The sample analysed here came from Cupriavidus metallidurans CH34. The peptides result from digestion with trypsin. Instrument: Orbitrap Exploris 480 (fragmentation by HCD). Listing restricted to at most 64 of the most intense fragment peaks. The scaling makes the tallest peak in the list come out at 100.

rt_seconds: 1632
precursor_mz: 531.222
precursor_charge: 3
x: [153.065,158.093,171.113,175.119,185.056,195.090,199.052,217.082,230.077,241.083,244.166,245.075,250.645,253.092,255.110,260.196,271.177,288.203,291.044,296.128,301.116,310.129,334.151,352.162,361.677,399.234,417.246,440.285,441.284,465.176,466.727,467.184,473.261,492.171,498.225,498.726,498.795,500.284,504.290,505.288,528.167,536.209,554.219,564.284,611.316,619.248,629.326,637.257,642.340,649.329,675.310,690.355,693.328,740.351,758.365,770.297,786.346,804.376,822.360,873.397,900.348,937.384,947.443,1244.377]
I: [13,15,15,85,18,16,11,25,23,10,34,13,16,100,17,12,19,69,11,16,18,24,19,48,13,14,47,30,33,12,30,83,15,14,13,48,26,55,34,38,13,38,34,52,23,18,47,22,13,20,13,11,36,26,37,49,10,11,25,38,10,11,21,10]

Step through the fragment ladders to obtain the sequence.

Precursor neutral mass is 1590.644 Da (m/z 531.222, charge state 3+).

y series read C-terminus first; origin at water plus a proton (19.018):
y1 175.119: +156.101 = R
y2 288.203: +113.084 = L/I
y3 417.246: +129.043 = E
y4 564.284: +147.038 = M(+15.99)
y5 693.328: +129.044 = E
y6 822.360: +129.032 = E
y7 937.384: +115.024 = D
The last y ion falls 654.27 short of MH+, which corresponds to a stretch of undetermined residues

b fragments, read from the N-terminus, starting with one proton (1.007):
b2 253.092: +252.085 = a gap, perhaps D + H
b3 352.162: +99.070 = V
b4 467.184: +115.022 = D
b5 554.219: +87.035 = S
b7 770.297: +216.078 = a gap, perhaps D + T, or E + S

Given the precursor mass, the b ion at 554.219 and the y ion at 937.384 break bonds that are 101.06 apart: T

These singly charged ions give only part of the sequence: <gap 252.085>VDSTDEEM(+15.99)ELR. I and L are not distinguished.

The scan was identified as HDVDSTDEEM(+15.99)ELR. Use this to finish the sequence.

Gap 252.085 -> HD (252.086)
The peptide's calculated mass is 1590.647 Da.

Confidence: very high, 99%
Fragment matches:
y1-NH3 158.09
y1 175.12
internal TD 217.08
internal DE 245.08
b2 253.09
y2-NH3 271.18
y2 288.20
b3-H2O 334.15
b3 352.16
y3-H2O 399.23
y3 417.25
b4 467.18
y4-CH4SO 500.28
b5-H2O 536.21
b5 554.22
y4 564.28
y5-CH4SO 629.33
b6-H2O 637.26
y5-H2O 675.31
y5 693.33
y6-CH4SO 758.37
b7 770.30
y6 822.36
y7-CH4SO 873.40
y7 937.38